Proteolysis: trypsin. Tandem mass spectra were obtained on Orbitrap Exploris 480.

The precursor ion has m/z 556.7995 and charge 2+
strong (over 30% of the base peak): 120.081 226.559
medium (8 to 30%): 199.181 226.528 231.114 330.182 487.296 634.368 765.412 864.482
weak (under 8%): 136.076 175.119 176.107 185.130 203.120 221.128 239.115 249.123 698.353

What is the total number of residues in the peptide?
Residue count: 10.

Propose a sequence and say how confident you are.
#1 FTVMFGAIAR (secure)

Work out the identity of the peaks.
| m/z | ion |
|---|---|
| 175.119 | y1 |
| 487.296 | y5 |
| 634.368 | y6 |
| 765.412 | y7 |
| 864.482 | y8 |
| 249.123 | b2 |
| 231.114 | b2-H2O |
| 330.182 | b3-H2O |
| 221.128 | a2 |
| 185.130 | internal-AI |
| 120.081 | Imm-F |

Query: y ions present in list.
y1, y5, y6, y7 and y8.

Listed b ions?
b2.

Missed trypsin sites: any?
None present.